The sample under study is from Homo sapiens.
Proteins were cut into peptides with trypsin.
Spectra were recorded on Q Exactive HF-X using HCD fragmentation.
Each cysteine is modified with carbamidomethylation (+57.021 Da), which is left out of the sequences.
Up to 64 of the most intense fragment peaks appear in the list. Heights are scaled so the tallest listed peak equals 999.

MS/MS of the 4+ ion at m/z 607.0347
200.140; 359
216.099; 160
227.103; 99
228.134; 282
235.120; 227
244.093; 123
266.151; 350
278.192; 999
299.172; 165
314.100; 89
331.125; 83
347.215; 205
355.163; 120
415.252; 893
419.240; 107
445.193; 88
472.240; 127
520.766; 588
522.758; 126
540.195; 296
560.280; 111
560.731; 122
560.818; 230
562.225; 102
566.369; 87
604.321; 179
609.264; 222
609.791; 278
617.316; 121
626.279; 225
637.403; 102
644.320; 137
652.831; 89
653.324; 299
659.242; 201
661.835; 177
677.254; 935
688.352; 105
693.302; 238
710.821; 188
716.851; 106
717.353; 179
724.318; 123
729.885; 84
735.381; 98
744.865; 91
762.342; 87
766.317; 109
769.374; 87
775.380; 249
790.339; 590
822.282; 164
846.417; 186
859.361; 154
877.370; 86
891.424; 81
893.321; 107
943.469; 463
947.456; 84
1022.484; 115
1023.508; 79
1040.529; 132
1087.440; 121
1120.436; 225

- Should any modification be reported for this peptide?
  Yes, it is modified: phosphorylation on S8 and a heavy SILAC label on R23.

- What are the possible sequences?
  NLAPHHAS[Phospho]PDPPAPPASASDPHR[Label:13C(6)] (high, 99%)

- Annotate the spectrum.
  a2 200.14
b2 228.13
internal PPA 266.15
b3 299.17
y3 415.25
internal LAPH 419.24
y9^2 472.24
y10^2 520.77
b11-98^2 560.28
b10^2 560.73
b11^2 609.26
y5 617.32
b13-98^2 644.32
y13^2 653.32
y6 688.35
b13^2 693.30
y7 775.38
y8 846.42
y9 943.47
b10-98 1022.48
y10-17 1023.51
y10 1040.53
b10 1120.44

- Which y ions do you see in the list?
  y3, y5, y6, y7, y8, y9, y10 and y13.

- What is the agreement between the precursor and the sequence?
  By calculation the m/z is 607.0340, which means an error of +1.2 ppm.

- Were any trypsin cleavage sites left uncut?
  No, none.